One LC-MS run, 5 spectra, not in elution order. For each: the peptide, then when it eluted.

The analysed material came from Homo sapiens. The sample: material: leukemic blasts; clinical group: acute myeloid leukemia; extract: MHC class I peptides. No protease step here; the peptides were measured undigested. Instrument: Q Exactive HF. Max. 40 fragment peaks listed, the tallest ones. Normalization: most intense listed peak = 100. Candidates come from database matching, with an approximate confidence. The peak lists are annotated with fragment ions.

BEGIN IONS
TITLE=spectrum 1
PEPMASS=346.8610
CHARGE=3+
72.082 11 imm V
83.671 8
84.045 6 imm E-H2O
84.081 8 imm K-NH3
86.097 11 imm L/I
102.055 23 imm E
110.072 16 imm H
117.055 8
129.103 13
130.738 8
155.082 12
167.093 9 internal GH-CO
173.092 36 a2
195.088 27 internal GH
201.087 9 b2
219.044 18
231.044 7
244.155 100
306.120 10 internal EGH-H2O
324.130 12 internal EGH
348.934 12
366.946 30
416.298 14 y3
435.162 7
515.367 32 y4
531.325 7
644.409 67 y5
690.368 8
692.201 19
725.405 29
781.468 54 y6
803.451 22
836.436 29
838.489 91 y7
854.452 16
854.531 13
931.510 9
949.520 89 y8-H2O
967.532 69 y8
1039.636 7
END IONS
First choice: AEGHEVKRL - 99%
Elution time: 14.8 minutes

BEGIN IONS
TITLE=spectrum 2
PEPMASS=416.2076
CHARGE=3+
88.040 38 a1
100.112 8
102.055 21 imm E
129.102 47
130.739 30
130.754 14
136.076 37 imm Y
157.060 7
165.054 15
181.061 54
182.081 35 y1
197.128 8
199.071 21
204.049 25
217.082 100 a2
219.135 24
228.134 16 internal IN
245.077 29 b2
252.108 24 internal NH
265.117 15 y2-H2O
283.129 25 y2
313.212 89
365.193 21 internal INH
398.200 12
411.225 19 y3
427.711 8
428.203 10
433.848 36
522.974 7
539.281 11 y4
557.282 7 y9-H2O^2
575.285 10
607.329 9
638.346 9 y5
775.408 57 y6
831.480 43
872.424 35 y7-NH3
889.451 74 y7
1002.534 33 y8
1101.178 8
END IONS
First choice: DEINHVQKTY - 99%
Elution time: 29.8 minutes

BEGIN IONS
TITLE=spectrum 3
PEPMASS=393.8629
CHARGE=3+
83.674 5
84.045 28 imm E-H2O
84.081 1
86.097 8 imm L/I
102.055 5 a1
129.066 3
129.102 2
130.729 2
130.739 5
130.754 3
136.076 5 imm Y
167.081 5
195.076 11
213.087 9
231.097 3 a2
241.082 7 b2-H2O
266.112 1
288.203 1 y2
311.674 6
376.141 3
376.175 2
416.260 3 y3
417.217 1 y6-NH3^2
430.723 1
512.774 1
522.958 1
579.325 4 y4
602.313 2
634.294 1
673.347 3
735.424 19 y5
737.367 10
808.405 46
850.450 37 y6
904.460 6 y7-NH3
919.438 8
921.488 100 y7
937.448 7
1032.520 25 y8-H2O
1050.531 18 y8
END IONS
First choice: EEADRYQRL - 99%
Elution time: 30.8 minutes

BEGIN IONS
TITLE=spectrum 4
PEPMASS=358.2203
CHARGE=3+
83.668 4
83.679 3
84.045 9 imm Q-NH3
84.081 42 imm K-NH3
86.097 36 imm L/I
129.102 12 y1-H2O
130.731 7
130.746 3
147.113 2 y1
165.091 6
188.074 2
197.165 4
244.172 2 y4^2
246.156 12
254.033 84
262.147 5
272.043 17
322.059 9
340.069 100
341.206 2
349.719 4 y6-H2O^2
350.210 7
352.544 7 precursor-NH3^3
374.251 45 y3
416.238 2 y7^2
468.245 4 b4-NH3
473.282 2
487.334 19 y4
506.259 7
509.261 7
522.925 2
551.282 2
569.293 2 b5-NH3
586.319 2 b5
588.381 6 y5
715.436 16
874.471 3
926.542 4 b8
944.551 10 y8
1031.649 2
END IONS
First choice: KLDQTIARK - 99%
Elution time: 16.2 minutes

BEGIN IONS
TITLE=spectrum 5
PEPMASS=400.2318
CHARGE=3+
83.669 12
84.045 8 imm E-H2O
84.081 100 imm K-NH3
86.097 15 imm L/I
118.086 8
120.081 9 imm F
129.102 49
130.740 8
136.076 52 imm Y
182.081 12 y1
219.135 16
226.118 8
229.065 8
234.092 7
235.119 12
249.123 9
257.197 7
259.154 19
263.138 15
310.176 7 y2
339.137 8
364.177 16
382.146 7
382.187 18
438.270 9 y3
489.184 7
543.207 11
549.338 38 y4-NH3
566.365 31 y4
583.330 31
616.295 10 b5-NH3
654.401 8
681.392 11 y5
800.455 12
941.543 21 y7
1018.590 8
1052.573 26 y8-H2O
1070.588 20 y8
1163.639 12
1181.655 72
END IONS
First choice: KEFLDKKKY - 99%
Elution time: 22.9 minutes